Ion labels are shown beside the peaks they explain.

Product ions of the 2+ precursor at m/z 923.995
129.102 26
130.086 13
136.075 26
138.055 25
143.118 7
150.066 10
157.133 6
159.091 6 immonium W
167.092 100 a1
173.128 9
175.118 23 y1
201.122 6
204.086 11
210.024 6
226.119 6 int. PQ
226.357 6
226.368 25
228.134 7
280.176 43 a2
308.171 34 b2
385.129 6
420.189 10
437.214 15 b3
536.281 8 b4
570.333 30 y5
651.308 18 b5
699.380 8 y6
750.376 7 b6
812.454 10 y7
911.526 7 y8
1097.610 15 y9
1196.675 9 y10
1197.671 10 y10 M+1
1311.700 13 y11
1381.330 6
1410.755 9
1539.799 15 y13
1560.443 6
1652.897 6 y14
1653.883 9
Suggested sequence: (+57.02)-HLEVDVWVIEPQGLR
Estimated probability: 0.70
Next best: H(+57.02)LEVDVWVIEPQGLR 0.15
Positional isomers that this scan does not fully resolve.
Protein's organism: Homo sapiens; Measured neutral mass: 1845.975 Da

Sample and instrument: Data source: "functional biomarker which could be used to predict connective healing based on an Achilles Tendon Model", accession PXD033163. Taxonomy: Homo sapiens. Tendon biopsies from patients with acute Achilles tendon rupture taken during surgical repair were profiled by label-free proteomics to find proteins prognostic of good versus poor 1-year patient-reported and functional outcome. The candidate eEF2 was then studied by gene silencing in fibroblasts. The sample: material: Achilles tendon biopsy; clinical group: acute Achilles tendon rupture; method: C18 nanoLC, Q Exactive HF, data-dependent HCD. The protease used was trypsin. Precursor fragmentation: HCD.